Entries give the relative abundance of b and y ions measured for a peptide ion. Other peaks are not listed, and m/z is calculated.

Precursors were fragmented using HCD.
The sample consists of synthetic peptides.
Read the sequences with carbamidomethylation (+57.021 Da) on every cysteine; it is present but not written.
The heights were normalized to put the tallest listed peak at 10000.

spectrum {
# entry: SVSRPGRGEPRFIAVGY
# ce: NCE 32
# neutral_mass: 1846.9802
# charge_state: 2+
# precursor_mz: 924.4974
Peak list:
187.108 [300] "b2",
239.103 [400] "y2",
430.241 [2200] "b4",
584.315 [500] "b6",
590.321 [900] "b11 2+",
709.881 [800] "y13 2+",
720.397 [500] "b13 2+",
740.416 [1100] "b7",
755.916 [400] "b14 2+",
787.931 [900] "y14 2+",
797.438 [2100] "b8",
805.450 [1300] "b15 2+",
825.462 [1400] "y7",
833.960 [2400] "b16 2+",
922.515 [10000] "y8",
926.480 [3701] "b9",
1108.579 [1400] "y10",
1418.754 [1200] "y13"
}

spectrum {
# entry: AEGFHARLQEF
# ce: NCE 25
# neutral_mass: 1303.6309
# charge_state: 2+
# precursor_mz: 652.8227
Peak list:
166.086 [1300] "y1",
201.087 [1600] "b2",
258.108 [1700] "b3",
295.129 [700] "y2",
405.177 [700] "b4",
423.187 [700] "y3",
441.733 [600] "b8 2+",
450.738 [3701] "y7 2+",
505.762 [4500] "b9 2+",
524.272 [1000] "y8 2+",
542.236 [2100] "b5",
552.783 [7002] "y9 2+",
570.283 [10000] "b10 2+",
613.273 [900] "b6",
617.304 [1600] "y10 2+",
692.373 [1801] "y5",
763.410 [5098] "y6",
769.374 [900] "b7",
882.458 [1200] "b8",
900.469 [5000] "y7",
1010.517 [2100] "b9",
1047.537 [300] "y8",
1104.558 [2200] "y9",
1139.559 [500] "b10"
}

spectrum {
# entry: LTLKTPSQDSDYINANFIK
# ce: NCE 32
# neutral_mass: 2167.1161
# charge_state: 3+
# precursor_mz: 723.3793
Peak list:
147.113 [2100] "y1",
215.139 [3899] "b2",
260.197 [1300] "y2",
407.265 [1300] "y3",
410.240 [300] "y7 2+",
456.318 [900] "b4",
521.308 [1200] "y4",
557.366 [2300] "b5",
592.345 [1801] "y5",
593.801 [500] "b11 2+",
706.388 [10000] "y6",
741.451 [500] "b7",
806.386 [500] "y14 2+",
819.472 [5801] "y7",
977.499 [1100] "y17 2+",
982.536 [2800] "y8",
984.536 [1000] "b9",
1097.563 [1801] "y9",
1184.595 [1200] "y10",
1186.595 [2800] "b11",
1299.622 [1200] "y11",
1349.658 [500] "b12"
}

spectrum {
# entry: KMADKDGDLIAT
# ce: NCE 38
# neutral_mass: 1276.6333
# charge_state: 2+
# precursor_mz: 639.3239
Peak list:
120.066 [10000] "y1",
191.103 [6297] "y2",
260.143 [2222] "b2",
331.180 [1851] "b3",
373.679 [1111] "b7 2+",
431.192 [6297] "b8 2+",
446.207 [5556] "b4",
474.238 [3334] "y9 2+",
487.734 [5185] "b9 2+",
509.756 [1111] "y10 2+",
544.276 [741] "b10 2+",
574.302 [3334] "b5",
689.329 [1851] "b6",
746.350 [2963] "b7",
861.377 [6668] "b8",
947.468 [1111] "y9",
974.461 [10000] "b9",
1018.505 [741] "y10",
1087.545 [1851] "b10",
1149.546 [741] "y11"
}

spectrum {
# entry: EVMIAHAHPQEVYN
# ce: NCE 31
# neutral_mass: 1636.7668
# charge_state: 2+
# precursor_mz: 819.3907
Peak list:
133.061 [1100] "y1",
229.118 [3501] "b2",
296.124 [3301] "y2",
360.159 [2900] "b3",
395.193 [300] "y3",
473.243 [700] "b4",
544.280 [700] "b5",
557.777 [2200] "b10 2+",
622.298 [10000] "b11 2+",
671.832 [7700] "b12 2+",
681.339 [800] "b6",
705.335 [500] "y12 2+",
749.346 [3101] "y6",
752.376 [1801] "b7",
753.364 [2300] "b13 2+",
886.405 [500] "y7",
889.435 [4199] "b8",
957.442 [400] "y8",
1094.501 [1200] "y9",
1114.546 [1200] "b10",
1165.538 [1899] "y10",
1243.589 [1200] "b11",
1278.623 [800] "y11",
1342.657 [1300] "b12",
1409.663 [600] "y12"
}

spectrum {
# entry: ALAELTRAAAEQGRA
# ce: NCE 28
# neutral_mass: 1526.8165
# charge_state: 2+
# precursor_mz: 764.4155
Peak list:
185.128 [100] "b2",
246.156 [100] "y2",
256.166 [600] "b3",
303.178 [200] "y3",
385.208 [200] "b4",
431.236 [2000] "y4",
560.279 [200] "y5",
613.330 [200] "b12 2+",
631.316 [400] "y6",
636.836 [100] "y12 2+",
702.353 [800] "y7",
719.892 [1899] "b14 2+",
728.897 [10000] "y14 2+",
826.478 [400] "b8",
897.515 [100] "b9",
968.552 [300] "b10",
1097.595 [1300] "b11",
1225.654 [200] "b12"
}

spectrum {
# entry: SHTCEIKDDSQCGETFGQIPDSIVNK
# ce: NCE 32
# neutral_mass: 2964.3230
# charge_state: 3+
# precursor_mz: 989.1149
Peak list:
147.113 [600] "y1",
225.098 [6201] "b2",
261.156 [2500] "y2",
326.146 [1400] "b3",
360.224 [2000] "y3",
473.308 [500] "y4",
486.177 [300] "b4",
560.340 [1600] "y5",
615.219 [1801] "b5",
728.303 [2600] "b6",
731.290 [400] "b12 2+",
759.801 [300] "b13 2+",
772.420 [10000] "y7",
824.322 [800] "b14 2+",
856.398 [400] "b7",
874.846 [900] "b15 2+",
885.504 [1700] "y8",
971.425 [1100] "b8",
976.891 [600] "b17 2+",
1013.563 [400] "y9",
1040.920 [1400] "b18 2+",
1070.584 [2900] "y10",
1086.452 [600] "b9",
1097.462 [700] "b19 2+",
1173.484 [600] "b10",
1217.652 [1200] "y11",
1240.584 [300] "y22 2+",
1301.543 [400] "b11",
1318.700 [900] "y12",
1371.123 [400] "y24 2+",
1504.764 [500] "y14",
1647.637 [400] "b14"
}

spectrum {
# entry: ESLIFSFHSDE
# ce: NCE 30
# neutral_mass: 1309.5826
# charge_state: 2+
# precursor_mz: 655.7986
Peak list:
148.060 [500] "y1",
217.082 [1899] "b2",
330.166 [2800] "b3",
443.250 [500] "b4",
487.178 [3101] "y4",
634.247 [1300] "y5",
721.279 [4800] "y6",
868.347 [10000] "y7",
961.478 [300] "b8",
981.431 [2500] "y8",
1094.515 [600] "y9"
}

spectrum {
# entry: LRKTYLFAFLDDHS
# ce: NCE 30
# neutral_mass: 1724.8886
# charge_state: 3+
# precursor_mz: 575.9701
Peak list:
106.050 [1100] "y1",
243.109 [3999] "y2",
270.192 [600] "b2",
331.703 [500] "b5 2+",
358.136 [3401] "y3",
367.161 [1100] "y6 2+",
388.245 [2500] "b6 2+",
398.287 [600] "b3",
461.779 [3601] "b7 2+",
473.163 [5801] "y4",
497.298 [2600] "b8 2+",
499.335 [600] "b4",
570.832 [1100] "b9 2+",
586.247 [8799] "y5",
627.374 [500] "b10 2+",
662.398 [2700] "b5",
684.887 [500] "b11 2+",
733.315 [10000] "y6",
742.401 [1500] "b12 2+",
775.482 [3999] "b6",
804.352 [9702] "y7",
922.551 [1801] "b7",
951.421 [4099] "y8",
993.588 [2100] "b8",
1140.656 [400] "b9"
}

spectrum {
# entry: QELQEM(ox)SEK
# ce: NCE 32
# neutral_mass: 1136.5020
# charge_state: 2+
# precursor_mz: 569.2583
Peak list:
147.113 [7202] "y1",
258.108 [5400] "b2",
276.155 [2900] "y2",
363.187 [3601] "y3",
371.193 [3101] "b3",
440.708 [1000] "y7 2+",
510.223 [3799] "y4",
639.265 [10000] "y5",
767.324 [6001] "y6",
880.408 [7700] "y7"
}

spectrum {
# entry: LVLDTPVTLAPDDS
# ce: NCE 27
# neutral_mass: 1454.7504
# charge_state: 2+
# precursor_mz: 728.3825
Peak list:
106.050 [100] "y1",
213.160 [700] "b2",
221.077 [400] "y2",
326.244 [200] "b3",
336.104 [300] "y3",
433.157 [10000] "y4",
441.271 [200] "b4",
504.194 [3701] "y5",
542.318 [700] "b5",
617.278 [200] "y6",
639.371 [200] "b6",
718.325 [300] "y7",
738.440 [300] "b7",
839.487 [500] "b8",
914.447 [400] "y9",
952.571 [500] "b9",
1023.608 [900] "b10"
}

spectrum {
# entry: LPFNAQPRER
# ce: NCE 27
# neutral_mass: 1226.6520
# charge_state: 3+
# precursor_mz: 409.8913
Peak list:
175.119 [385] "y1",
211.144 [257] "b2",
378.709 [513] "y6 2+",
435.731 [3848] "y7 2+",
509.265 [10000] "y8 2+",
557.315 [128] "y4",
557.791 [9618] "y9 2+"
}

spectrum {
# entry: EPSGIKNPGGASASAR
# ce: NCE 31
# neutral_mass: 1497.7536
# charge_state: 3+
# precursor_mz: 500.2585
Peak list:
175.119 [1000] "y1",
202.616 [100] "y4 2+",
227.103 [200] "b2",
246.132 [700] "y5 2+",
246.156 [500] "y2",
281.651 [200] "y6 2+",
333.188 [3301] "y3",
387.199 [4700] "y9 2+",
404.225 [4199] "y4",
444.220 [200] "y10 2+",
469.241 [100] "b10 2+",
491.257 [10000] "y5",
508.268 [2700] "y11 2+",
562.294 [2300] "y6",
564.810 [100] "y12 2+",
583.794 [300] "b13 2+",
593.320 [700] "y13 2+",
612.335 [200] "b6",
619.316 [9199] "y7",
627.310 [100] "b14 2+",
636.836 [2000] "y14 2+",
676.337 [5000] "y8",
685.363 [200] "y15 2+",
726.378 [100] "b7",
773.390 [4700] "y9",
887.433 [1200] "y10"
}